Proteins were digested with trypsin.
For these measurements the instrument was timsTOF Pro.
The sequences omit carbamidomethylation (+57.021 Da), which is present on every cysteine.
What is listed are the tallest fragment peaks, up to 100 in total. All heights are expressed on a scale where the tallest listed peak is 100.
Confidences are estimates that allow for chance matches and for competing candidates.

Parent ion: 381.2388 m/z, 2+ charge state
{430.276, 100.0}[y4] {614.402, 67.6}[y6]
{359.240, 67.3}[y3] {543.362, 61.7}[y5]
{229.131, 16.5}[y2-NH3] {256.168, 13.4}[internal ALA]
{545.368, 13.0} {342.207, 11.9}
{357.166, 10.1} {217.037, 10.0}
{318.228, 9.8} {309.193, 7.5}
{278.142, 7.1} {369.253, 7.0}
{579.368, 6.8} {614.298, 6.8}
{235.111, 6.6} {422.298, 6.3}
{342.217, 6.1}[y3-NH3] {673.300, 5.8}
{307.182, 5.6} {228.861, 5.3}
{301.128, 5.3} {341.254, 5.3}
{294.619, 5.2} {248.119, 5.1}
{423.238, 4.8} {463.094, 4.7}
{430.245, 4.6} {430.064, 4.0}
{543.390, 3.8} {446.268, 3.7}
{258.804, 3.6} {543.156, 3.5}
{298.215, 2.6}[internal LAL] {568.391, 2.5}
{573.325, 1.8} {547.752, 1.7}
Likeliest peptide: FALALAR - firm
Modified residues: none
Formula: C36H60N10O8
Calculated mass: 760.4596 Da
Explained intensity: 65%
Backbone bonds with an ion: 4 of 6